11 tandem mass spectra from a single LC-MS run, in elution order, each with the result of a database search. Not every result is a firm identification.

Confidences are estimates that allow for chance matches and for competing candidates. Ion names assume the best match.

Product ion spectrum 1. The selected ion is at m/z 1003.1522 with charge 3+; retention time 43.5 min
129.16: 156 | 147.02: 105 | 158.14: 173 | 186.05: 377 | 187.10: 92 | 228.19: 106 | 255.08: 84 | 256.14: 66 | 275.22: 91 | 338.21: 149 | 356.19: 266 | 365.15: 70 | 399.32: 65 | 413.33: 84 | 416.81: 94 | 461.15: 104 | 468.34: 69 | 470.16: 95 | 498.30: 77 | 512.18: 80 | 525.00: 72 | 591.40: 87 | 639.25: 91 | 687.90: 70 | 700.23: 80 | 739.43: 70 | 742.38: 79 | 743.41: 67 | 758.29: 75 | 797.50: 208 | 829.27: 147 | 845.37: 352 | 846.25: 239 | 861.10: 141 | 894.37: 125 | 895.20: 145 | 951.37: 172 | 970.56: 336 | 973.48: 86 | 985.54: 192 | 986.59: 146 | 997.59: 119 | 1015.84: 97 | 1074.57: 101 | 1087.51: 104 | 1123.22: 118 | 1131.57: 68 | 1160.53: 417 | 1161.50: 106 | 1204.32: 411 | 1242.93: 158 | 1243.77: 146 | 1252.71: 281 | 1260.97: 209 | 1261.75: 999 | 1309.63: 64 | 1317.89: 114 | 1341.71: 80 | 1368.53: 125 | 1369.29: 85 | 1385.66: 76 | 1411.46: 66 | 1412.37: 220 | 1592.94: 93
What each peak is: [(147.02, "y1 +K"), (275.22, "y2 +K"), (461.15, "y3 +W"), (845.37, "y7"), (973.48, "y8 +K"), (861.10, "y15++"), (1160.53, "y21++"), (1204.32, "y22++ +S"), (1260.97, "y23++ +N"), (1317.89, "y24++ +I"), (1368.53, "y25++ +T"), (186.05, "b2 +NA"), (416.81, "b9++"), (129.16, "y1-H2O"), (1123.22, "y20-H2O++"), (255.08, "b3-H2O"), (356.19, "b4-H2O"), (470.16, "b5-NH3"), (158.14, "a2"), (846.25, "y7 isotope")]
Ranking:
1) NASTINSGSQQQAQ[+0.9840]SMSSIIKPGDDWKK (confidence 30%)
2) NASTINSGSQQ[+0.9840]QAQSMSSIIKPGDDWKK (confidence 10%)
3) NASTINSGSQ[+0.9840]QQAQSMSSIIKPGDDWKK (confidence 10%)
4) NASTINSGSQQQ[+0.9840]AQSMSSIIKPGDDWKK (confidence 10%)

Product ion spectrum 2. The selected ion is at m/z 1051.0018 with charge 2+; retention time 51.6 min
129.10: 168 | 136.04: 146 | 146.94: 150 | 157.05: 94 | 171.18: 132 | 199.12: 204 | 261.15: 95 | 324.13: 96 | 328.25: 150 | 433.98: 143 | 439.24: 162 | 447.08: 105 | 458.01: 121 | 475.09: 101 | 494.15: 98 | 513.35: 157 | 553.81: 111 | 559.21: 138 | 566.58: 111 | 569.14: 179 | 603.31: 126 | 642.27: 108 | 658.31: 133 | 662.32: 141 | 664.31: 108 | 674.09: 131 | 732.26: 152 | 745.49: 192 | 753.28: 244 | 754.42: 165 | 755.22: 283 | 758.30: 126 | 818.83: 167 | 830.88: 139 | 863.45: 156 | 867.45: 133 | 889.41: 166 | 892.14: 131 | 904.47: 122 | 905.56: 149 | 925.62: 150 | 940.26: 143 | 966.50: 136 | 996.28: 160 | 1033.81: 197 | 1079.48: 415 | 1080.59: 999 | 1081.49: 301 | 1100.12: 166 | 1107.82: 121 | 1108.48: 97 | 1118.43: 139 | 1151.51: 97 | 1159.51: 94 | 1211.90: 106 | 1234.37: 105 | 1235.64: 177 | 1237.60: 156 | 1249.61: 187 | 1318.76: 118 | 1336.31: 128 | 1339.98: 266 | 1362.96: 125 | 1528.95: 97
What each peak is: [(146.94, "y1 +K"), (261.15, "y2 +N"), (867.45, "y8"), (1079.48, "y10 +PD"), (1235.64, "y12 +GV"), (157.05, "b2 +GV"), (1118.43, "b12"), (904.47, "b10-H2O"), (129.10, "a2 or y1-H2O"), (136.04, "imm Y")]
Ranking:
1) GVSVSSSNM[+15.9949]GVPDISGSVYNK selected as M+1 (confidence 90%)
Backbone bonds with an ion: 7 of 20 | Species: Xenopus laevis

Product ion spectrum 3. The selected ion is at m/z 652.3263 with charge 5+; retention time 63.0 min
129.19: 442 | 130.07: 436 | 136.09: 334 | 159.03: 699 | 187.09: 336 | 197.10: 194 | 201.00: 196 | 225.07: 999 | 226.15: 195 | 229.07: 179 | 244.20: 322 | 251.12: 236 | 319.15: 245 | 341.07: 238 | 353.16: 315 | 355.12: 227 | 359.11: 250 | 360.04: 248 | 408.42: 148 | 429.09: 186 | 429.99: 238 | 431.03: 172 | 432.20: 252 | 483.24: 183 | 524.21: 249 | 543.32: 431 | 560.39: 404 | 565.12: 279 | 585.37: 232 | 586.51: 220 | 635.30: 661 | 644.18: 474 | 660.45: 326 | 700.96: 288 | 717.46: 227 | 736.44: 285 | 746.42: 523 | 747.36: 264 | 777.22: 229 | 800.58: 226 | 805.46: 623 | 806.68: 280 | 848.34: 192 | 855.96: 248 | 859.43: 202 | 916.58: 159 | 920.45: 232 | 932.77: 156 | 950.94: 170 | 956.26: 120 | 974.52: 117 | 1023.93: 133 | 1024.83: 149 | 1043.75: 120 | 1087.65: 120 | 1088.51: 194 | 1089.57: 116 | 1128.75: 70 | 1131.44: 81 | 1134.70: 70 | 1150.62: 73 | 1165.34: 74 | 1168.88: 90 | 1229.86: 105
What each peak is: [(319.15, "y3 +DGK"), (432.20, "y4 +L"), (560.39, "y5 +Q"), (746.42, "y7 +SV"), (859.43, "y8 +L"), (974.52, "y9 +D"), (920.45, "y25+++"), (225.07, "b2 +SH"), (353.16, "b3 +Q"), (408.42, "b7++"), (635.30, "b11++"), (800.58, "b21+++"), (129.19, "y1-H2O"), (187.09, "y2-NH3"), (543.32, "y5-NH3"), (483.24, "b4-NH3"), (197.10, "a2"), (159.03, "imm W"), (747.36, "y7 isotope")]
Ranking:
1) SHQFLSN[+0.9840]TRVPIAKNDANCWDLSVQLDGK (confidence 65%)
2) SHQ[+0.9840]FLSNTRVPIAKNDANCWDLSVQLDGK (confidence 15%)
3) SHQFLSNTRVPIAKN[+0.9840]DANCWDLSVQLDGK (confidence 5%)
Species: Xenopus laevis

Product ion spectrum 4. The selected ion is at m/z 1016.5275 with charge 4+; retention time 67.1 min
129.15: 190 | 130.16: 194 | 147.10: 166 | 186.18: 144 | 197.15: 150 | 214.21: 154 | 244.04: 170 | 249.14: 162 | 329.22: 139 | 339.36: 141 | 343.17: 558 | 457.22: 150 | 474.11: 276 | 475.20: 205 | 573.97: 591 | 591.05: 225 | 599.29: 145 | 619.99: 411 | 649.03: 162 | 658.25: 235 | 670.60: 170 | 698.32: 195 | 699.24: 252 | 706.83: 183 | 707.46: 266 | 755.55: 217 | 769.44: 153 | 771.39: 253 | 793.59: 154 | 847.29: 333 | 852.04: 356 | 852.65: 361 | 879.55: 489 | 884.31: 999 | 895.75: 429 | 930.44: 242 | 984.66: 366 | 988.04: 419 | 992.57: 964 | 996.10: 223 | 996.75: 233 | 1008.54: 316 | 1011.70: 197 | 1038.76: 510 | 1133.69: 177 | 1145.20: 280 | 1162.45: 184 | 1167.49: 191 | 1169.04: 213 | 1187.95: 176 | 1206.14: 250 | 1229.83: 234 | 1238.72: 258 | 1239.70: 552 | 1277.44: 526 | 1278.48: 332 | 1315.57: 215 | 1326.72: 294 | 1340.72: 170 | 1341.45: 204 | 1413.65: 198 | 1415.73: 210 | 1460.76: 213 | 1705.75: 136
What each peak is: [(147.10, "y1 +K"), (343.17, "y3 +PV"), (1238.72, "y12"), (619.99, "y12++"), (670.60, "y13++ +T"), (1277.44, "y26++"), (852.04, "y26+++"), (884.31, "y27+++ +P"), (214.21, "b2 +VN"), (698.32, "b6"), (599.29, "b10++"), (1413.65, "b12 +DT"), (1038.76, "b19++"), (769.44, "b22+++ +SAA"), (1008.54, "b29+++"), (129.15, "y1-H2O"), (130.16, "y1-NH3"), (197.15, "b2-NH3"), (1315.57, "b12-H3PO4"), (658.25, "b12-H3PO4++"), (706.83, "b13-H3PO4++"), (755.55, "b14-H3PO4++"), (186.18, "a2")]
Ranking:
1) VNLKDKFNAS[+79.9663]DTPPPATISSAAALSFTPTSKPNATVPVK (confidence 70%)
2) VNLKDKFNASDT[+79.9663]PPPATISSAAALSFTPTSKPNATVPVK (confidence 10%)

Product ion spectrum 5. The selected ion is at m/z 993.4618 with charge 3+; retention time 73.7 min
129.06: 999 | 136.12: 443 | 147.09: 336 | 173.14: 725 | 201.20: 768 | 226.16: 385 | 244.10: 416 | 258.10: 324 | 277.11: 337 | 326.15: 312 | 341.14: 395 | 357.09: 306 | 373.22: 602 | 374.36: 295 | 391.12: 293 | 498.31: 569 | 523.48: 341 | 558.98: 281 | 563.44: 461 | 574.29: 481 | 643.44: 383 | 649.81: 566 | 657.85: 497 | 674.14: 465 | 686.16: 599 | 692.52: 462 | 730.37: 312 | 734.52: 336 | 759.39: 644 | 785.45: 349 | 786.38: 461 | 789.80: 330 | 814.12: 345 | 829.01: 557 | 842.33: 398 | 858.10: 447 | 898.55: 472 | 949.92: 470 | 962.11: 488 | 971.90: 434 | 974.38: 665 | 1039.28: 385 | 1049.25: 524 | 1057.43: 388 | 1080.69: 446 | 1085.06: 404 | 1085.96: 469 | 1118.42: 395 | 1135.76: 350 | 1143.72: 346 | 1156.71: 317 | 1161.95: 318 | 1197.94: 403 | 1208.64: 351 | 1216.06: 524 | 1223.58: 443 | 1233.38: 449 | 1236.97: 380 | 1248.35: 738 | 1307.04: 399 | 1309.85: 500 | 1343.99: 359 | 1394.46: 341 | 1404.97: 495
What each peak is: [(147.09, "y1 +K"), (563.44, "y5"), (759.39, "y7 +PV"), (949.92, "y17++"), (1143.72, "y20++ +EEE"), (201.20, "b2 +SL"), (692.52, "b6"), (173.14, "a2")]
Ranking:
1) SLFENTEEESLQIDEMHSVPVAETDK selected as M+1 (confidence 75%)

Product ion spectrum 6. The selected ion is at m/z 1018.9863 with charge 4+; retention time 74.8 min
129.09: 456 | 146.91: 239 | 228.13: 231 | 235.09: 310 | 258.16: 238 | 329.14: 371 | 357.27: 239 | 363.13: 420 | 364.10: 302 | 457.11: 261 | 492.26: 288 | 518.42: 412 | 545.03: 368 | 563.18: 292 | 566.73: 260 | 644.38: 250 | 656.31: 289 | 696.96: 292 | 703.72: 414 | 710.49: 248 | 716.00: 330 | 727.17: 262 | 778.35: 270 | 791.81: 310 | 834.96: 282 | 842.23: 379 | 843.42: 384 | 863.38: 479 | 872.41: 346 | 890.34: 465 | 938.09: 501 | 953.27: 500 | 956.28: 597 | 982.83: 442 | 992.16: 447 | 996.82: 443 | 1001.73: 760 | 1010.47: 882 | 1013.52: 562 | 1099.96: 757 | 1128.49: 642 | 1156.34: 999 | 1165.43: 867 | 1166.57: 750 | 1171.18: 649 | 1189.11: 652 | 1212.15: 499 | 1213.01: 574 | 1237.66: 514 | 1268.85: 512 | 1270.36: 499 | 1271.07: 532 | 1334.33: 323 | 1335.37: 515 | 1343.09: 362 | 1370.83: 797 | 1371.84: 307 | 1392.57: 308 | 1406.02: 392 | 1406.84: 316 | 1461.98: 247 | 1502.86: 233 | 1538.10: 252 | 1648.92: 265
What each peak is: [(146.91, "y1 +K"), (956.28, "y20++"), (1156.34, "y24++"), (1213.01, "y25++ +L"), (1270.36, "y26++ +D"), (1406.02, "y29++ +AAE"), (235.09, "b2 +SF"), (363.13, "b3 +Q"), (492.26, "b4 +E"), (563.18, "b5 +A"), (778.35, "b7 +QS"), (1648.92, "b15"), (129.09, "y1-H2O"), (727.17, "y23-H2O+++"), (890.34, "y10 or y27+++"), (1237.66, "b36+++ or y37+++")]
Ranking:
1) SFQEAQSELNQAAEDLNQSAGEVVHASRGQSGELAAASGK selected as M+1 (confidence 40%)
2) SFQEAQSELNQAAEDLNQSAGEVVHASRGQ[+0.9840]SGELAAASGK (confidence 35%)

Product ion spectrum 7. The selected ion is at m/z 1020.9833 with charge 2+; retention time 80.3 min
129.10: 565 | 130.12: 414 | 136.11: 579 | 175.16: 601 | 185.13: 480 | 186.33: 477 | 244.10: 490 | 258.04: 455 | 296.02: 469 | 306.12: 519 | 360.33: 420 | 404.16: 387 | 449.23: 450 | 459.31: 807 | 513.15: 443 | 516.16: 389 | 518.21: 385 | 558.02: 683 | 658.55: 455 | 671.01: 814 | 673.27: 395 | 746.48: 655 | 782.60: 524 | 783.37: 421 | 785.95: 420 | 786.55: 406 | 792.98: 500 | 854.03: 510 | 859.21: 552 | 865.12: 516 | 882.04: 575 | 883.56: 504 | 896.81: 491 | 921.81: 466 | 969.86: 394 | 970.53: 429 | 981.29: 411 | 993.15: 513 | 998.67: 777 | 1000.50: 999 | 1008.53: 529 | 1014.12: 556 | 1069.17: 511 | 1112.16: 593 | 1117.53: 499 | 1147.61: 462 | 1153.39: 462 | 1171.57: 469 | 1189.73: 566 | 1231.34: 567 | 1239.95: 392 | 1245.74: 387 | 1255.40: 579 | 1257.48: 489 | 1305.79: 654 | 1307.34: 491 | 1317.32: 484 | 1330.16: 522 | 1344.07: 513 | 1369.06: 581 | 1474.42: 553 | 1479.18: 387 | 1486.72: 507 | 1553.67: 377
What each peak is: [(516.16, "y4"), (981.29, "y8"), (1231.34, "y10 +IH"), (244.10, "b2 +KD"), (558.02, "b6"), (671.01, "b7 +L"), (136.11, "imm Y")]
Ranking:
1) KDTGGVLHIHHNVDCYCK selected as M+2 (confidence 35%)

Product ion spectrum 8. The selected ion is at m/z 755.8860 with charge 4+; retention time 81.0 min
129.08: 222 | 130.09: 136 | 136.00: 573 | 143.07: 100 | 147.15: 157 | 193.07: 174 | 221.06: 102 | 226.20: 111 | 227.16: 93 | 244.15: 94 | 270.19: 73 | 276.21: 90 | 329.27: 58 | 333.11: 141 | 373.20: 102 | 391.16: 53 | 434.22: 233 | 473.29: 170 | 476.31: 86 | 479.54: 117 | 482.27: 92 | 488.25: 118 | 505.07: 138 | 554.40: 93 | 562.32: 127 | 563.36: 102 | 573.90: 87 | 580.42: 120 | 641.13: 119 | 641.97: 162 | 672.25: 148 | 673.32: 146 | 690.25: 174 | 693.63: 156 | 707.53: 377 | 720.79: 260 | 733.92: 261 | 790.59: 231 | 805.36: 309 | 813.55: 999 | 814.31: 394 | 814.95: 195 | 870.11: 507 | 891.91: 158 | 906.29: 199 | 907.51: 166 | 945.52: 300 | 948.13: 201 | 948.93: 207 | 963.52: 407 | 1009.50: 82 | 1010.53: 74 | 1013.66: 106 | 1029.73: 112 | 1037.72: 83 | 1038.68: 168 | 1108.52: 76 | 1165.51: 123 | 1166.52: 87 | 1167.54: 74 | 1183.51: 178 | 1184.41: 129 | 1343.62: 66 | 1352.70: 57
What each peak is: [(147.15, "y1 +K"), (276.21, "y2 +E"), (333.11, "y3 +G"), (434.22, "y4 +T"), (562.32, "y5 +Q"), (690.25, "y6 +Q"), (805.36, "y7 +D"), (906.29, "y8 +T"), (963.52, "y9 +G"), (482.27, "y9++"), (1183.51, "y11 +GY"), (641.97, "y12++ +V"), (244.15, "b2 +DK"), (391.16, "b3 +F"), (707.53, "b12++"), (813.55, "b14++ +VL"), (870.11, "b15++ +L"), (580.42, "b15+++"), (948.13, "b17++ +VG"), (1029.73, "b18++ +Y"), (129.08, "y1-H2O"), (1165.51, "y11-H2O"), (226.20, "b2-H2O"), (373.20, "b3-H2O"), (488.25, "b4-NH3"), (136.00, "imm Y"), (1184.41, "y11 isotope")]
Ranking:
1) DKFNPFQLTNHAVLLVGYGTDQQTGEK (confidence 99%)
Backbone bonds with an ion: 16 of 26

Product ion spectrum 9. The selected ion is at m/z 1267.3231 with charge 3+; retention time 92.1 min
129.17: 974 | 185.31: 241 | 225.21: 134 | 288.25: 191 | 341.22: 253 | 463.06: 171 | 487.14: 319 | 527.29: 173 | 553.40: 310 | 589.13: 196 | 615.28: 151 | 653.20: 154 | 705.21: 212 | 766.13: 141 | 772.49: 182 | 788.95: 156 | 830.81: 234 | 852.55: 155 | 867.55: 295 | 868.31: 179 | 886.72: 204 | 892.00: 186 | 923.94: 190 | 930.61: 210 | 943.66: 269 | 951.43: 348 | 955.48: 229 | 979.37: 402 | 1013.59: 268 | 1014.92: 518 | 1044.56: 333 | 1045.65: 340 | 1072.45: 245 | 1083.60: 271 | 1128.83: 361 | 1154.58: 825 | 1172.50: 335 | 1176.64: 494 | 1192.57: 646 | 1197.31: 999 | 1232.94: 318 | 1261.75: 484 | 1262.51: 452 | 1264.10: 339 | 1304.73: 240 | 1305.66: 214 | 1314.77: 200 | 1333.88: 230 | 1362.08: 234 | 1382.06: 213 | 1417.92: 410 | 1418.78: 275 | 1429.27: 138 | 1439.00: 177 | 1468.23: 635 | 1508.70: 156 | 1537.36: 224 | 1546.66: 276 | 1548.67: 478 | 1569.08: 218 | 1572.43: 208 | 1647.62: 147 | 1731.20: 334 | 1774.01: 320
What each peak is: [(288.25, "y2 +LR"), (487.14, "y4 +AQ"), (615.28, "y5 +K"), (930.61, "y8 +SDL"), (1044.56, "y9 +N"), (1304.73, "y11 +EM"), (1417.92, "y12 +L"), (1546.66, "y13 +E"), (830.81, "y14++ +L"), (1083.60, "y29+++"), (341.22, "b3 +IVK"), (553.40, "b5 +PN[+0.9840]"), (867.55, "b8 +GEK"), (979.37, "b18++"), (1014.92, "b19++ +A"), (1192.57, "b22++ +LLE"), (185.31, "a2"), (653.20, "b18+++ or y11++"), (1261.75, "p-H2O+++"), (1305.66, "y11 isotope")]
Ranking:
1) IVKPN[+0.9840]GEKPDEFESGISQALLELEMNSDLKAQLR (confidence 80%)

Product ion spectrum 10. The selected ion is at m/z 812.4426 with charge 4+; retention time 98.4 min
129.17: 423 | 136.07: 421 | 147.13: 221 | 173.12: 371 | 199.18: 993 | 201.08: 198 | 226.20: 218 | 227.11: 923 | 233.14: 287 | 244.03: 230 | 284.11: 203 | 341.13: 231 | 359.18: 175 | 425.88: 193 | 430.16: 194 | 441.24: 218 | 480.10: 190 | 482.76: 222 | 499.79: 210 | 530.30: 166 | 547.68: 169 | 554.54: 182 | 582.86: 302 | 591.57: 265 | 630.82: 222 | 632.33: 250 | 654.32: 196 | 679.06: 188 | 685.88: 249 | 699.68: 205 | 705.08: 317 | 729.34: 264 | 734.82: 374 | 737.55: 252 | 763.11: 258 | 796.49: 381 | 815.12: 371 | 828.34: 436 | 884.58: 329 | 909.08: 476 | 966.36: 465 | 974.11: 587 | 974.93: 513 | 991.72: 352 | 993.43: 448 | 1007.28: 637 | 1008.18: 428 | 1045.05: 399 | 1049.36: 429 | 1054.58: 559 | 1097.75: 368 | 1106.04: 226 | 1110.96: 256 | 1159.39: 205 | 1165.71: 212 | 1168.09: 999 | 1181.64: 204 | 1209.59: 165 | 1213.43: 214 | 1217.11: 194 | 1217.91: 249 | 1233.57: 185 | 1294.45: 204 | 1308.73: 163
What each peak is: [(147.13, "y1 +K"), (480.10, "y4 +DAF"), (966.36, "y8"), (547.68, "y9++ +K"), (1209.59, "y10 +D"), (1308.73, "y11 +V"), (991.72, "y18++"), (974.11, "y27+++"), (1007.28, "y28+++ +V"), (1045.05, "y29+++ +L"), (227.11, "b2 +IL"), (1054.58, "b10"), (705.08, "b14++"), (129.17, "y1-H2O"), (199.18, "a2")]
Ranking:
1) ILVAEGTRDVPIGSVICITVDKPEFIDAFK selected as M+1 (confidence 90%)
Backbone bonds with an ion: 12 of 29

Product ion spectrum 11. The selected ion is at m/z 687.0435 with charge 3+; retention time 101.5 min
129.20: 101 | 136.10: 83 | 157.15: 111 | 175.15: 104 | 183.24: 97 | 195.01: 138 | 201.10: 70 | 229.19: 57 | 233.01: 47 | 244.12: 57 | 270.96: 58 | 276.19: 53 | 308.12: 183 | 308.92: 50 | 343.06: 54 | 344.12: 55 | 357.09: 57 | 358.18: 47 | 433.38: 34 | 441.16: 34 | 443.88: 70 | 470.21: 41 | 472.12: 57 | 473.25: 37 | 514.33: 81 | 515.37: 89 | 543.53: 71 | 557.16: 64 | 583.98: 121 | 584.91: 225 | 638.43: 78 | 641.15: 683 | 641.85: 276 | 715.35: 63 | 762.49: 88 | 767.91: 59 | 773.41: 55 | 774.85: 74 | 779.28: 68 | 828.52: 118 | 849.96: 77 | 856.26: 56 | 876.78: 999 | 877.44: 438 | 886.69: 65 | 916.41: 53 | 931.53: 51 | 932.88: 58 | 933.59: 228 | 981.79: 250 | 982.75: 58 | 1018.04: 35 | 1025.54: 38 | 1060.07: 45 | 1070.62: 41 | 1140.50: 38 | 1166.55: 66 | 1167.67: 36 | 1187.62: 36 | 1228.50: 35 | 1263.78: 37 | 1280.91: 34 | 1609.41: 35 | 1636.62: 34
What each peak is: [(175.15, "y1 +R"), (201.10, "y3++ +LL"), (514.33, "y4 +I"), (1280.91, "y11"), (641.15, "y11++"), (762.49, "y13++ +NE"), (876.78, "y15++ +PM"), (584.91, "y15+++"), (932.88, "y16++ +I"), (981.79, "y17++ +P"), (195.01, "b2 +PP"), (308.12, "b3 +I"), (779.28, "b7"), (1070.62, "b10 +PPP"), (773.41, "b14++"), (886.69, "b16++ +IL"), (157.15, "y1-H2O"), (877.44, "b16-H2O++")]
Ranking:
1) PPIPMNEPPPGFRDILLR (confidence 99%)
Backbone bonds with an ion: 10 of 17 | Species: Xenopus laevis

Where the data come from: The sample was sourced from Xenopus laevis. The sample: material: egg extract; extract: biotinylated H3.3 N-terminal tail peptide pull-down, streptavidin beads. Protein digestion was performed with trypsin. Run on Orbitrap Fusion, fragmented with HCD. Expect fragment mass errors of up to 0.5 m/z.